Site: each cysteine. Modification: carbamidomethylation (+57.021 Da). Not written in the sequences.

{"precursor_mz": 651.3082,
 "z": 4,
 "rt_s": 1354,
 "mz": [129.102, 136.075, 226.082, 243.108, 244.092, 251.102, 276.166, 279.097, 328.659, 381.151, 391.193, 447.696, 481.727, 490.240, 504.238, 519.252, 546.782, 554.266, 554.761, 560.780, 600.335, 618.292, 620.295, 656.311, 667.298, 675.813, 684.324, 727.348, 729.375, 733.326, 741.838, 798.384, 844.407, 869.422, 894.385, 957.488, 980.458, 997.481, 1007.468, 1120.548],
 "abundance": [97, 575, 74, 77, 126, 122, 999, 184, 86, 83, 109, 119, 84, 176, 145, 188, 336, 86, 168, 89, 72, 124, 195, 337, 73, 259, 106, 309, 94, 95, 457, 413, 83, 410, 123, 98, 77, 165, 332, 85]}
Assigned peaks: 276.166 -> y2+ +TR; 391.193 -> y3+ +D; 519.252 -> y4+ +Q; 656.311 -> y5+ +H; 328.659 -> y5++; 727.348 -> y6+ +A; 798.384 -> y7+ +A; 869.422 -> y8+ +A; 997.481 -> y9+ +Q; 620.295 -> y11++ +NQ; 684.324 -> y12++ +Q; 741.838 -> y13++ +D; 279.097 -> b2+ +YD; 894.385 -> b7+; 447.696 -> b7++; 1007.468 -> b8+ +L; 504.238 -> b8++; 1120.548 -> b9+ +I; 560.780 -> b9++; 618.292 -> b10++ +D; 980.458 -> y9-NH3+; 490.240 -> y9-H2O++; 554.266 -> y10-H2O++; 554.761 -> y10-NH3++; 675.813 -> y12-NH3++; 733.326 -> y13-NH3++; 251.102 -> a2+; 243.108 -> QN internal; 244.092 -> DQ internal; 381.151 -> HQD internal; 136.075 -> immonium Y
Candidate: YDEKKDDLIDQNQQAAAHQDTR (confidence 99%)
Modified residues: none; Theoretical neutral mass: 2601.2055 Da; Bonds covered: 14 of 21; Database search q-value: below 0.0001; From protein: Protein translocase subunit SecA (secA, A0A0T7APW0); Location: 1057-1078; Observed mass: 2601.204 Da

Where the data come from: Taxonomy: Prevotella intermedia ATCC 25611 = DSM 20706. The study characterises C-terminal glycosylation and signal cleavage of type IX secretion system cargo proteins in Prevotella intermedia, which carry short or long C-terminal signal domains. Membrane and outer membrane vesicle fractions were partially deglycosylated, separated by SDS-PAGE into gel segments and analysed by LC-MS/MS; culture fluid proteins below 10 kDa were analysed to locate cleavage sites. Experimental condition: strain: ATCC 25611; medium: brain-heart infusion and tryptic soy broth with hemin, vitamin K and cysteine; time: 24 h growth. Enzymatic digestion was performed using trypsin. Acquired on Orbitrap Fusion Lumos.